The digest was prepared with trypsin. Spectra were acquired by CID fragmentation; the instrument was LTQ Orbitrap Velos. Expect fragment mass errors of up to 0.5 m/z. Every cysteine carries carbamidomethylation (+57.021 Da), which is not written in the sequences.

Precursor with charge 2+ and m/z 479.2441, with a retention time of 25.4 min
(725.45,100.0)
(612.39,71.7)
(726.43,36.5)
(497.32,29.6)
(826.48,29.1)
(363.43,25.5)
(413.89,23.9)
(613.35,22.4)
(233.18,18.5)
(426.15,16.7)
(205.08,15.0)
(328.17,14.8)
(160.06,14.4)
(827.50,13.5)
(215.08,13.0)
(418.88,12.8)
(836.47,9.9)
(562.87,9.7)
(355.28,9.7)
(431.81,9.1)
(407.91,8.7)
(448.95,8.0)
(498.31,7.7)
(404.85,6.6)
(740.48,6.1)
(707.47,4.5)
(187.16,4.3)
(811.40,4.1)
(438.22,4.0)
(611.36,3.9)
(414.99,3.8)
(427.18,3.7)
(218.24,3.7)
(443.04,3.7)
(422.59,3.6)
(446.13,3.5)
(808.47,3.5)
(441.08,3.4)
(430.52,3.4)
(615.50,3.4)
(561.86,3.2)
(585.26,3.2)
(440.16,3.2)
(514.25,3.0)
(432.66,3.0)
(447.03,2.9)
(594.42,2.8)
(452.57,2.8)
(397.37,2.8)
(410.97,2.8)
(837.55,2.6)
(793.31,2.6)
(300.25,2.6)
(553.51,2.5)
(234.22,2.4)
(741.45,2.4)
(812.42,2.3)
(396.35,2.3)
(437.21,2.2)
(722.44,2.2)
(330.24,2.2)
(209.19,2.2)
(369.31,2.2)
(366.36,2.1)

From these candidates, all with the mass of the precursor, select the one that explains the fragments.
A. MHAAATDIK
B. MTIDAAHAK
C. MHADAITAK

B. The b and y ion matches total 4 for A, 12 for B and 6 for C.

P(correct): 99%
Fragment matches: a2 205.08; b2-18 215.08; y2 218.24; b2 233.18; b3-18 328.17; y3 355.28; y7^2+ 363.43; y8^2+ 413.89; y5 497.32; y5 13C 498.31; b5-18 514.25; b6-18 585.26; y6-18 594.42; y6 612.39; y6 13C 613.35; y7-18 707.47; b7-18 722.44; y7 725.45; y7 13C 726.43; b7 740.48; b7 13C 741.45; y8-18 808.47; b8 811.40; b8 13C 812.42; y8 826.48; y8 13C 827.50